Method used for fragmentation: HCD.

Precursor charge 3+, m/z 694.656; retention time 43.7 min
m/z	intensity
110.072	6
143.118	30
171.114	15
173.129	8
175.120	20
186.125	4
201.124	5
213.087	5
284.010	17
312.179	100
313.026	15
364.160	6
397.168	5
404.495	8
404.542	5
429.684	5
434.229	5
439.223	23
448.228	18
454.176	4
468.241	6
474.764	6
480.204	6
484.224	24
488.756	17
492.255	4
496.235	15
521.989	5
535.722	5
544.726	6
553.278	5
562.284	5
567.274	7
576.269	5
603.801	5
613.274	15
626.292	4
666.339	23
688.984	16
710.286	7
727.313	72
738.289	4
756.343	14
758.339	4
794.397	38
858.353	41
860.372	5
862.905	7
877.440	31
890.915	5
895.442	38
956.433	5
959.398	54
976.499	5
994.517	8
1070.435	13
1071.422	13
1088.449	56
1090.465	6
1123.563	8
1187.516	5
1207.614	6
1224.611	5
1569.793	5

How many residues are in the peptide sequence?
It has 19 residues.

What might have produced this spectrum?
1. GIMGHAVQTVETMNEGDHR | 0.99

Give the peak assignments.
| m/z | ion |
|---|---|
| 110.072 | H immonium |
| 143.118 | a2 |
| 171.114 | b2 |
| 173.129 | internal TV-CO |
| 175.120 | y1 |
| 201.124 | internal TV |
| 312.179 | y2 |
| 364.160 | y6++ |
| 397.168 | internal MGHA |
| 429.684 | y7++ |
| 439.223 | b9-H2O++ |
| 448.228 | b9++ |
| 468.241 | a5 |
| 480.204 | y8++ |
| 484.224 | y4 |
| 488.756 | b10-H2O++ |
| 496.235 | b5 |
| 535.722 | y9-H2O++ |
| 544.726 | y9++ |
| 553.278 | b11-H2O++ |
| 562.284 | b11++ |
| 567.274 | b6 |
| 603.801 | b12-H2O++ |
| 613.274 | y5 |
| 666.339 | b7 |
| 688.984 | precursor-NH3+++ |
| 710.286 | y6-NH3 |
| 727.313 | y6 |
| 758.339 | y13++ |
| 794.397 | b8 |
| 858.353 | y7 |
| 877.440 | b9-H2O |
| 890.915 | y16++ |
| 895.442 | b9 |
| 956.433 | y17++ |
| 959.398 | y8 |
| 976.499 | b10-H2O |
| 994.517 | b10 |
| 1070.435 | y9-H2O |
| 1071.422 | y9-NH3 |
| 1088.449 | y9 |
| 1123.563 | b11 |
| 1187.516 | y10 |
| 1224.611 | b12 |

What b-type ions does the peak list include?
b2, b5, b6, b7, b8, b9, b10, b11 and b12.

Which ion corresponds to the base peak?
m/z 312.179 is labelled y2, which refers to the last 2 residues (HR), charge 1+.

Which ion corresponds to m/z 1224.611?
The annotation at m/z 1224.611 is b12, which stands for the first 12 residues (GIMGHAVQTVET), charge 1+.